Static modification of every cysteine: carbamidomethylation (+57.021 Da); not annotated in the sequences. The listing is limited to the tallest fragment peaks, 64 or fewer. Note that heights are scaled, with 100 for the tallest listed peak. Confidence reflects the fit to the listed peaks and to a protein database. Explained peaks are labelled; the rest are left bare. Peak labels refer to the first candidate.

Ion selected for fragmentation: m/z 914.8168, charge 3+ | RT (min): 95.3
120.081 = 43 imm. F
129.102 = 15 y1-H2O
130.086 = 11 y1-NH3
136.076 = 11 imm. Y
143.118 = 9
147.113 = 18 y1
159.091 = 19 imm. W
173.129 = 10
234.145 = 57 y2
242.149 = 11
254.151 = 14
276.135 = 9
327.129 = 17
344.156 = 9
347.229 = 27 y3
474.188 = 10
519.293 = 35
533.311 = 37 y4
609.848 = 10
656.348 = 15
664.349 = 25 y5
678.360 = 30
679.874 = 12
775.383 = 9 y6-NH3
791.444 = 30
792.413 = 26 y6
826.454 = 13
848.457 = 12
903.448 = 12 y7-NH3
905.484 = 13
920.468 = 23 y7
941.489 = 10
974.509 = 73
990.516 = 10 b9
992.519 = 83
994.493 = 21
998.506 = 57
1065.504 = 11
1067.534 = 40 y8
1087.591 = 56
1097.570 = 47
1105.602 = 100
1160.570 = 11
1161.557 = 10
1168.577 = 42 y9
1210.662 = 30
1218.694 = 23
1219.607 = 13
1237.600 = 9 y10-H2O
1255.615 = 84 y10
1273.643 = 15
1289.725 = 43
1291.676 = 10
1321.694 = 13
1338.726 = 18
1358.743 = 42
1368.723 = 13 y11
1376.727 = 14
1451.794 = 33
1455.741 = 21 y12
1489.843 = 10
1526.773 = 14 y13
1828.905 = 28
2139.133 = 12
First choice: [Delta:H(2)C(2)]-KYSVWVGGSILASLSTFQQMWISK
Confidence in the match: 50%

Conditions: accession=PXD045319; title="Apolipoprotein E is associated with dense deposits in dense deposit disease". The sample was prepared from Homo sapiens. Experimental condition: material: laser-microdissected glomeruli (FFPE kidney biopsy). The peptides come from proteins digested with trypsin.